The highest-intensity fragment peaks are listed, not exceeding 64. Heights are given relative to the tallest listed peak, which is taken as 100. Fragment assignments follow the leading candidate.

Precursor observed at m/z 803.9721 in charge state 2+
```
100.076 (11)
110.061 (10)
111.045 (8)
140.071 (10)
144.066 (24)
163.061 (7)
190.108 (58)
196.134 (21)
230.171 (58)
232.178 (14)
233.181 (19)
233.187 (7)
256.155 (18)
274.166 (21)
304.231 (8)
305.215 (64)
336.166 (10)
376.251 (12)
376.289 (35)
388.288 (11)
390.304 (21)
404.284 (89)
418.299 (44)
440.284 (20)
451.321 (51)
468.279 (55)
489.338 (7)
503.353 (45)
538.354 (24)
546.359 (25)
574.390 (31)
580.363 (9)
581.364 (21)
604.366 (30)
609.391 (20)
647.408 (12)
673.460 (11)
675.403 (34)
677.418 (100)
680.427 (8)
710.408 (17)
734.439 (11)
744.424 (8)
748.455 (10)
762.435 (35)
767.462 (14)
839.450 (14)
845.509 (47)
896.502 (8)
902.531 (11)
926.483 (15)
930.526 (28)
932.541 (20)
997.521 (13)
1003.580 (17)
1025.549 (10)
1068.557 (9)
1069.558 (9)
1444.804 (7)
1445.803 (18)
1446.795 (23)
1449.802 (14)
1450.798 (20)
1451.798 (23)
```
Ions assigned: 305.215 is intact tag, 390.304 is a1+, 418.299 is b1+, 451.321 is y1+, 546.359 is b2+, 580.363 is y2+, 647.408 is a3+, 675.403 is b3+, 677.418 is y3+, 734.439 is a4+, 744.424 is b4-H2O+, 748.455 is y4+, 762.435 is b4+, 845.509 is y5+, 902.531 is a6+, 930.526 is b6+, 932.541 is y6+
Best match: [+304.2071]-LQESPAPEK[+304.2071]
How sure: 99%
Theoretical neutral mass: 1605.9223 Da | Precursor mass error: +4.6 ppm | Explained intensity: 36% | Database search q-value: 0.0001 | Organism: Mus musculus | Precursor neutral mass: 1605.930 Da | Order taken from the database: none
Likely interfering peptide: [+304.2071]-YIEESAASK[+304.2071] (2+, m/z 803.46): 538.354 is y2+, 581.364 is b2+, 609.391 is y3+, 680.427 is y4+, 710.408 is b3+, 767.462 is y5+, 839.450 is b4+, 896.502 is y6+, 926.483 is b5+, 997.521 is b6+, 1025.549 is y7+, 1068.557 is b7+

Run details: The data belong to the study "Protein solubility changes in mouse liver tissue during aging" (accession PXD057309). Origin (species): Mus musculus. Liver fractions run on short gels, in-gel trypsin digestion, TMT 18-plex labelling, pooled, basic pH reverse-phase offline fractionation, nano C18 acidic LC-MS/MS (90 min) in data-dependent HCD mode. Experimental condition: run type: fraction series; material: liver; fraction: 31. The proteins underwent trypsin digestion. Data were collected with HCD fragmentation on Orbitrap Exploris 480.